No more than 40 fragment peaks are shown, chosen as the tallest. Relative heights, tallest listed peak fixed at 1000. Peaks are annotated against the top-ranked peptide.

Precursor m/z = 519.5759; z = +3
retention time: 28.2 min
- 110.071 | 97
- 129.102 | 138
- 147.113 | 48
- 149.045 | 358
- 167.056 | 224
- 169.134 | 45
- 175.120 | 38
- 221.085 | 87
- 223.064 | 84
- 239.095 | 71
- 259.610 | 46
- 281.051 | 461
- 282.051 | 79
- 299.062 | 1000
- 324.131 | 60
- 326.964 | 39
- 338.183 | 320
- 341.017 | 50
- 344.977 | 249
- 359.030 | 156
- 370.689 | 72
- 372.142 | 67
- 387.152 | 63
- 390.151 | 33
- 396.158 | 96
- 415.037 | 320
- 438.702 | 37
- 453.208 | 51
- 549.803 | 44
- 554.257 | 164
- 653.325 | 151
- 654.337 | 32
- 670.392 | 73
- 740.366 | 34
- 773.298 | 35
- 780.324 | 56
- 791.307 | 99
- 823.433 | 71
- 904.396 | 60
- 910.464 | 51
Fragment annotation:
ion	m/z
y1	175.120
y2	338.183
y3	453.208
y4	554.257
y5	653.325
y7	823.433
y8	910.464
b3	390.151
b4 2+	259.610
b5 2+	324.131
b7	791.307
b7 2+	396.158
b8	904.396
b3-H2O	372.142
b7-H2O	773.298
b7-H2O 2+	387.152
Imm-H	110.071
First choice: HDHQESGLVTDYR (confidence 99%)
Mods: none
Molecular formula: C65H97N21O24
Error: +2.8 ppm
Intensity explained: 29%
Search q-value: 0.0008

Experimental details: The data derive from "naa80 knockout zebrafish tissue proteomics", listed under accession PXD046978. The sample is from Danio rerio. Recorded for this sample: material: gut; genotype: wild type. enzyme=trypsin. The instrument in this experiment was Orbitrap Exploris 480; ions were fragmented by HCD.